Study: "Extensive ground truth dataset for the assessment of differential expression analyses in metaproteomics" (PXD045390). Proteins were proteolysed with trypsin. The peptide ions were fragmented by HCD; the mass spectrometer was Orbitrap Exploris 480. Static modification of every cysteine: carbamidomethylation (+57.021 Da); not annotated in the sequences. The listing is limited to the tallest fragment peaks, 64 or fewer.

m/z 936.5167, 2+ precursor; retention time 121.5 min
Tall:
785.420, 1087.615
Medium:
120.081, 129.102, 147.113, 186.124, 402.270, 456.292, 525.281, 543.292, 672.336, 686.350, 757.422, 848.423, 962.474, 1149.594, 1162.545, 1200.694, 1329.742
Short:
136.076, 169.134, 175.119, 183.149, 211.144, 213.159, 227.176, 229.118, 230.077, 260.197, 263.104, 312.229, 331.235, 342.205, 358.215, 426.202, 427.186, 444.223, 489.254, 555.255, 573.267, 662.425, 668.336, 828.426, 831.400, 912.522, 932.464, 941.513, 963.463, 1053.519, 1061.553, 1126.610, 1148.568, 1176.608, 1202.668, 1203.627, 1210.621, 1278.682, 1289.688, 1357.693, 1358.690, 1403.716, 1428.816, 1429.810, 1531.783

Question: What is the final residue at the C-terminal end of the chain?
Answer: It is lysine (K).

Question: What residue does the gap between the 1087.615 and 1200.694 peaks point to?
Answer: Gap: 113.079 | Match: leucine or isoleucine (L/I) | Residue mass: 113.084

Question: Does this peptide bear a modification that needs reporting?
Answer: Yes, this peptide has cyclisation to pyroglutamate on the N-terminus.

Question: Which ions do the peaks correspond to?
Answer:
| m/z | ion |
|---|---|
| 1087.615 | y10 |
| 785.420 | b7 |
| 129.102 | y1-H2O |
| 543.292 | b5 |
| 1329.742 | y12 |
| 186.124 | GK internal |
| 672.336 | b6 |
| 757.422 | a7 |
| 1200.694 | y11 |
| 120.081 | imm F |
| 147.113 | y1 |
| 686.350 | PQEAFI internal |
| 525.281 | b5-H2O |
| 402.270 | y4 |
| 1429.810 | y13 isotope |
| 1428.816 | y13 |
| 444.223 | b4 |
| 342.205 | VEI internal |
| 260.197 | y2 |
| 1358.690 | b12 isotope |
| 1357.693 | b12 |
| 183.149 | IP-CO internal |
| 426.202 | PQEA internal |
| 331.235 | y3 |
| 573.267 | PQEAF internal |
| 1210.621 | b11 |
| 211.144 | IP internal |
| 229.118 | VE internal |
| 662.425 | y6 |

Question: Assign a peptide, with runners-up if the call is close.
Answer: {"(pyro)-QFGKVEIPQEAFIAALK": "high"}
Probably mixed in: ILMMISDGAPVDDSTLSVNPGNYLER/3 at m/z 936.45, with y1 175.119, b2 227.176, b3 358.215, b4 489.254, y7 848.423, b9 932.464, y8 962.474, y10 1148.568